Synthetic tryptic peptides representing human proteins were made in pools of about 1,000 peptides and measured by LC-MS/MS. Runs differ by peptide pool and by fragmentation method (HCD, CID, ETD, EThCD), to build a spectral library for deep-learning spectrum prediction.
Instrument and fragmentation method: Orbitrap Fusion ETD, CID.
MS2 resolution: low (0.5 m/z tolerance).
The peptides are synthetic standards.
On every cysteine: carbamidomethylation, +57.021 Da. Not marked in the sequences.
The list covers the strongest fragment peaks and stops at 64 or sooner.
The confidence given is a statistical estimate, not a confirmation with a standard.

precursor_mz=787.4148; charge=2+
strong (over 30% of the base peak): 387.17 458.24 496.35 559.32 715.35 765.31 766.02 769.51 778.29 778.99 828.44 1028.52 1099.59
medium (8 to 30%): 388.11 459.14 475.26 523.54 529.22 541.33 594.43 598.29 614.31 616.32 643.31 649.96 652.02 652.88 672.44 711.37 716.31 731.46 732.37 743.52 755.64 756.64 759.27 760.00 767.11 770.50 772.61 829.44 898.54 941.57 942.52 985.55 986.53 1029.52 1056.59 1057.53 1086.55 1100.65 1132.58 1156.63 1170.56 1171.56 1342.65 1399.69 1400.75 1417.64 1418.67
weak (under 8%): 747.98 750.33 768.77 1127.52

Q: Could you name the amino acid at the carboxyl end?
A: R (arginine).

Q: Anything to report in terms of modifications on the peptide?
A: Yes, record cyclisation to pyroglutamate on the N-terminus.

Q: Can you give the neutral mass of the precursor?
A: 1572.815 Da; that is (m/z − 1.00728) times 2.

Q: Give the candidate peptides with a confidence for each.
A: (-17.03)-QFQAASLLTRGWGR (secure)

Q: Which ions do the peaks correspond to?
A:
387.17  b3
388.11  b3 13C
458.24  b4
459.14  b4 13C
475.26  y4
523.54  y9++
529.22  b5
594.43  y11++
598.29  b6-H2O
614.31  y5-NH3
616.32  b6
711.37  b7-H2O
715.35  y6-NH3
716.31  y6-NH3 13C
732.37  y6
778.29  precursor-H2O++
828.44  y7-NH3
829.44  y7-NH3 13C
941.57  y8-NH3
942.52  y8-NH3 13C
1028.52  y9-NH3
1029.52  y9-NH3 13C
1099.59  b10
1100.65  b10 13C
1156.63  b11
1342.65  b12
1399.69  b13
1400.75  b13 13C

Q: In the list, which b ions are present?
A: b3, b4, b5, b6, b10, b11, b12 and b13.